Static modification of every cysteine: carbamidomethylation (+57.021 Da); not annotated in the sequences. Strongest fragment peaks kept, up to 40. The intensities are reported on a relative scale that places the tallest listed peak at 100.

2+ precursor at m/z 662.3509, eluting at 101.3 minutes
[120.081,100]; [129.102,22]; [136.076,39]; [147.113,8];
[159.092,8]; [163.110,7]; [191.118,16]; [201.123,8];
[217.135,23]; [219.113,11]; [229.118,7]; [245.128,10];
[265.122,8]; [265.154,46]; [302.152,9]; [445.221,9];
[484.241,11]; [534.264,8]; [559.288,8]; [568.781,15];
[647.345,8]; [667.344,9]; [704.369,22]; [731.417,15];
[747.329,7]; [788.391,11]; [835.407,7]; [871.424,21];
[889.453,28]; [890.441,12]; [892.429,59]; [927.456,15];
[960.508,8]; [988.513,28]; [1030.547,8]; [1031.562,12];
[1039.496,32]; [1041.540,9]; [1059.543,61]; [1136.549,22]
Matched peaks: 120.081 (immonium F); 136.076 (immonium Y); 191.118 (internal AF-CO); 201.123 (internal TV); 219.113 (internal AF); 265.154 (y2); 445.221 (b8++); 484.241 (internal PDTVA); 559.288 (b5-NH3); 788.391 (b7); 871.424 (b8-H2O); 889.453 (b8); 960.508 (a9); 988.513 (b9); 1041.540 (b10-H2O); 1059.543 (b10)
Top hit: KIGYNPDTVAFV (80%)
Observed mass: 1322.687 Da

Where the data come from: The sample was prepared from Homo sapiens. Recorded for this sample: strain: HEK293T; material: cells; genotype: 3x-FLAG empty vector; treatment: anti-FLAG pull-down; extract: anti-FLAG immunoprecipitation. Digestion was done with trypsin. Acquisition: HCD on Orbitrap Fusion.